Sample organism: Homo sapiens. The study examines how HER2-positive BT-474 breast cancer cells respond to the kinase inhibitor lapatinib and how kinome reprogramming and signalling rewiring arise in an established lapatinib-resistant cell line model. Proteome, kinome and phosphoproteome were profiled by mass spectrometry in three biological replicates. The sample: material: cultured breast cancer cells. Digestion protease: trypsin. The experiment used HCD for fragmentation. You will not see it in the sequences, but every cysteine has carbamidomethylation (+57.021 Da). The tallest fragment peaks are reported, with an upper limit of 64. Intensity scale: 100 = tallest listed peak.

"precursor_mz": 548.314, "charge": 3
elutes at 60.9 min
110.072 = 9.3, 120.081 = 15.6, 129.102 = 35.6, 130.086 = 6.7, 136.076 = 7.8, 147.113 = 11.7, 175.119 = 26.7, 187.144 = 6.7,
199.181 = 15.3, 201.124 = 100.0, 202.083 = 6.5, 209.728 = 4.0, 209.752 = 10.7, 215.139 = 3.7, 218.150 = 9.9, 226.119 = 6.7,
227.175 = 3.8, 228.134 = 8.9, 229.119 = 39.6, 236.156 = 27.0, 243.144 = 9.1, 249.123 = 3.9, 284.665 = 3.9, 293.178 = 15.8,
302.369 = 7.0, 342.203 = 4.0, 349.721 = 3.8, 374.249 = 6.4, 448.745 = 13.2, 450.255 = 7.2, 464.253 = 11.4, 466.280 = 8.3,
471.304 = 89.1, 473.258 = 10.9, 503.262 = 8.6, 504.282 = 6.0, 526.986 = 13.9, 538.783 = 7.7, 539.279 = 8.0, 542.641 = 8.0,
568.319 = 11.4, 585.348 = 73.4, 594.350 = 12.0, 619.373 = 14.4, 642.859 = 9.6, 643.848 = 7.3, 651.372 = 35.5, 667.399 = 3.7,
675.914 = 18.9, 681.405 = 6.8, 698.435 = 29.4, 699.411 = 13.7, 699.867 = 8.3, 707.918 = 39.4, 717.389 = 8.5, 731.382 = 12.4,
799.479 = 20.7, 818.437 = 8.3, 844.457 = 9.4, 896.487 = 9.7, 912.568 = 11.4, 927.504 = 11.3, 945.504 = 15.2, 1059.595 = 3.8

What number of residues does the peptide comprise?
Residues: 14.

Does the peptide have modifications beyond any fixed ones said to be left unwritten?
Yes. Reportable: oxidation on M6.

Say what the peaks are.
175.119  y1 +R
374.249  y3 +AK
471.304  y4 +P
236.156  y4++
585.348  y5 +N
293.178  y5++
698.435  y6 +I
349.721  y6++
799.479  y7 +T
912.568  y8 +L
1059.595  y9 +M(+15.99)
594.350  y10++ +K
651.372  y11++ +N
707.918  y12++ +I
229.119  b2 +DL
342.203  b3 +I
731.382  b6 +NKM(+15.99)
844.457  b7 +L
945.504  b8 +T
473.258  b8++
568.319  y5-NH3
284.665  y5-NH3++
681.405  y6-NH3
619.373  y11-CH4SO++
642.859  y11-NH3++
675.914  y12-CH4SO++
699.411  y12-NH3++
927.504  b8-H2O
464.253  b8-H2O++
201.124  a2
526.986  precursor-CH4SO+++
542.641  precursor-NH3+++
187.144  LT-CO internal
199.181  LI-CO internal
215.139  LT internal
227.175  LI internal
228.134  IN internal
243.144  NK internal
503.262  INKM(+15.99) internal

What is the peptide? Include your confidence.
DLINKM(+15.99)LTINPAKR (99%)

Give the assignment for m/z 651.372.
m/z 651.372 is identified as y11++, representing the last 11 residues (NKMLTINPAKR), charge 2+.

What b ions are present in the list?
b2, b3, b6, b7 and b8.

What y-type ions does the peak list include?
y1, y3, y4, y5, y6, y7, y8, y9, y10, y11 and y12.